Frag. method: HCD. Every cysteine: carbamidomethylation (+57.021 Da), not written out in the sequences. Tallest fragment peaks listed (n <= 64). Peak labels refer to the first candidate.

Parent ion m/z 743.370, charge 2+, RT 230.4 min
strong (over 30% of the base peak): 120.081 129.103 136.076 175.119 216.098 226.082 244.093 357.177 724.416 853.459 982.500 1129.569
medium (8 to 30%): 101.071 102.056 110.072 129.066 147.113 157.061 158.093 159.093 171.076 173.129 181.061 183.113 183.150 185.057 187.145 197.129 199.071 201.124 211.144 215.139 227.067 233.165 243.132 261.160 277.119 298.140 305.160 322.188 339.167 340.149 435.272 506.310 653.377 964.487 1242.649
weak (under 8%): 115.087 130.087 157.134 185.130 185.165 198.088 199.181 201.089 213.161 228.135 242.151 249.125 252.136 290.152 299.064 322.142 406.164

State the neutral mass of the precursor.
It is 1484.725 Da, since (m/z − 1.00728) × 2 gives that value.

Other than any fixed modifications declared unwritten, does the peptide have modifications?
None to report.

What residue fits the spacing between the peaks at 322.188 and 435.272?
Gap: 113.084 | Match: leucine or isoleucine (L/I) | Residue mass: 113.084

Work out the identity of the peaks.
y1 +R (175.119); y2 +F (322.188); y3 +I (435.272); y4 +A (506.310); y5 +F (653.377); y6 +A (724.416); y7 +E (853.459); y8 +E (982.500); y9 +F (1129.569); y10 +L (1242.649); b2 +NE (244.093); b3 +L (357.177); y1-NH3 (158.093); y2-NH3 (305.160); y8-H2O (964.487); b2-H2O (226.082); b2-NH3 (227.067); b3-H2O (339.167); b3-NH3 (340.149); a2 (216.098); internal AI-CO (157.134); internal AI (185.130); internal EA (201.089); internal EL-CO (215.139); internal LF-CO (233.165); internal EL (243.132); internal FE-CO (249.125); internal LF (261.160); internal FE (277.119); internal AFA (290.152); internal FEE (406.164); immonium E (102.056); immonium F (120.081)

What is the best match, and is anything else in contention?
NELFEEAFAIFR - confident

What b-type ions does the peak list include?
b2 and b3.